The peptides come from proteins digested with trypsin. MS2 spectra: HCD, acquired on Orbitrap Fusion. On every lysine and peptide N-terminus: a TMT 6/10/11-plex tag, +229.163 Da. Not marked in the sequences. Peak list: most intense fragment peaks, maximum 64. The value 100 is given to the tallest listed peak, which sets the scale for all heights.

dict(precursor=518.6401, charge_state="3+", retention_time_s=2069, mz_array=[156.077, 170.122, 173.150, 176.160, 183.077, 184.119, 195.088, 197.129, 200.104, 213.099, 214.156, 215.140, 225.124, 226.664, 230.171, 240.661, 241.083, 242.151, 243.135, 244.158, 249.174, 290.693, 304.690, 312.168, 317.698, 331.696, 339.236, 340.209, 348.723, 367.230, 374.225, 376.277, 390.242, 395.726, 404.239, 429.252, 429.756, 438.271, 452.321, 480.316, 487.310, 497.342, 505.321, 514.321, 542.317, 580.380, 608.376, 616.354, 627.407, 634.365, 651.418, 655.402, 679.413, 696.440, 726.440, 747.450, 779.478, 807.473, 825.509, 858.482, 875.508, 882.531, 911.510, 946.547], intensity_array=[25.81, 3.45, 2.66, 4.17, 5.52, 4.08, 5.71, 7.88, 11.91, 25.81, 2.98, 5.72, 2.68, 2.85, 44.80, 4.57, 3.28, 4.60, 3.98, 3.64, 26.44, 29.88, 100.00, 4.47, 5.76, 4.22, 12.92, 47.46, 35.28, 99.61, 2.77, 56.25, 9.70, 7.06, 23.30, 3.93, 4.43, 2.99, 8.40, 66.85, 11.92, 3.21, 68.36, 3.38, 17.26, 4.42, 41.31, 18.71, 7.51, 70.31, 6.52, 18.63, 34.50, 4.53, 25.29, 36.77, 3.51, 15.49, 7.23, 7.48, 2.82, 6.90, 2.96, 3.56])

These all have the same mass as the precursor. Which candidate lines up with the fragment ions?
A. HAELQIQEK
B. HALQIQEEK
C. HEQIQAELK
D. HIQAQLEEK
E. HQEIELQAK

Best fit: D
How many b and y ions does each candidate match? 5 for A, 9 for B, 3 for C, 17 for D and 3 for E.

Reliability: very high
Labelled peaks: 376.277 y1 +K | 505.321 y2 +E | 634.365 y3 +E | 747.450 y4 +L | 374.225 y4(2+) | 875.508 y5 +Q | 946.547 y6 +A | 367.230 b1 +H | 184.119 b1(2+) | 480.316 b2 +I | 240.661 b2(2+) | 608.376 b3 +Q | 304.690 b3(2+) | 679.413 b4 +A | 340.209 b4(2+) | 807.473 b5 +Q | 404.239 b5(2+) | 487.310 y2-18 | 244.158 y2-18(2+) | 616.354 y3-18 | 858.482 y5-17 | 429.252 y5-18(2+) | 331.696 b4-17(2+) | 395.726 b5-17(2+) | 339.236 a1 | 452.321 a2 | 580.380 a3 | 651.418 a4 | 779.478 a5 | 200.104 QA internal | 214.156 IQ-28 internal | 215.140 LE-28 internal | 225.124 LE-18 internal | 242.151 IQ internal | 243.135 LE internal | 230.171 whole tag